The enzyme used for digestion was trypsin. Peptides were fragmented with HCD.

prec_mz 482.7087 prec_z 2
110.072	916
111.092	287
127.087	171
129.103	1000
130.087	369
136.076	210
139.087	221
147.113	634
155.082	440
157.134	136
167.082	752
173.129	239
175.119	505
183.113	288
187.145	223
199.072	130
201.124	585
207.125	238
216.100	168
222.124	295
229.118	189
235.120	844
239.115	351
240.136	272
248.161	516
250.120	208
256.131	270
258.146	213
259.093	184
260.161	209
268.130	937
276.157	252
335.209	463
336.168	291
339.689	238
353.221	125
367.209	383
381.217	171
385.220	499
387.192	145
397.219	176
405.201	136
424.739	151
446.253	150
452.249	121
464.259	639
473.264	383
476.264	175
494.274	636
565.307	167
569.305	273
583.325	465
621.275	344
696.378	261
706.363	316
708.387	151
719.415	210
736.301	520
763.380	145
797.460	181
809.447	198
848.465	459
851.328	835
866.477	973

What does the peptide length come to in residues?
The peptide is 8 residues long.

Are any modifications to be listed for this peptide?
None.

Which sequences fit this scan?
LDDSEEEK (confidence 99%)

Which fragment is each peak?
147.113 = y1, 276.157 = y2, 405.201 = y3, 621.275 = y5, 736.301 = y6, 851.328 = y7, 229.118 = b2, 129.103 = y1-H2O, 130.087 = y1-NH3, 258.146 = y2-H2O, 387.192 = y3-H2O, 201.124 = a2

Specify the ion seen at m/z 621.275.
The ion y5 gives the peak at m/z 621.275; it corresponds to the last 5 residues (SEEEK), charge 1+.

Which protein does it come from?
Heat shock protein 90 (LOC100125696, F4Y594), residues 524 to 531 (other genes whose proteins hold it: 8).

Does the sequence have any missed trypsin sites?
No missed sites.